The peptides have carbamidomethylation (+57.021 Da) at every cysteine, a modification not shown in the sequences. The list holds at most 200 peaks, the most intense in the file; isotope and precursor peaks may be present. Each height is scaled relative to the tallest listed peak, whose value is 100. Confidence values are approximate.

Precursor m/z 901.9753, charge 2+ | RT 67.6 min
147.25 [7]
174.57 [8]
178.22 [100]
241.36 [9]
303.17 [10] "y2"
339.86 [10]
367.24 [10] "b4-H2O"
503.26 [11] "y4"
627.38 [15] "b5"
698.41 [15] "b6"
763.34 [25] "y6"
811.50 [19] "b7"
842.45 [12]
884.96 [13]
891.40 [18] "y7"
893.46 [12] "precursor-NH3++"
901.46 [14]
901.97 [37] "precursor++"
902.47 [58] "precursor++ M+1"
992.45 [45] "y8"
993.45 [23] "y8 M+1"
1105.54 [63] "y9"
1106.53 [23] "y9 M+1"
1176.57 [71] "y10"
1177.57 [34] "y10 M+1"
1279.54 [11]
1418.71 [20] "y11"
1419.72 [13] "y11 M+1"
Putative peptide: IGLTK[GG]ALTQMEEAQR
Assignment confidence: 99%
Modified residues: a diglycine remnant of ubiquitin on K5; Formula: C75H131N23O26S; Error: +0.2 ppm; Bonds covered: 8 of 14; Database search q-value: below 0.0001; Protein: Outer kinetochore KNL1 complex subunit ZWINT (ZWINT, O95229); Position in protein: 112-126; Taxon: Homo sapiens; Neutral mass: 1801.936 Da; Order not fixed by the main ion series: I1-T4, M10-E11, E12-A13, Q14-R15

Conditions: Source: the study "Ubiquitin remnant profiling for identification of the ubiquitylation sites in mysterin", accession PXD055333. The sample was prepared from Homo sapiens. Experimental condition: strain: HEK293T; material: cells; genotype: mysterin RING finger mutant (H4014N) overexpression; extract: K-ε-GG ubiquitin remnant peptide enrichment. Digestion was done with trypsin. Which instrument and fragmentation? Orbitrap Fusion Lumos and HCD.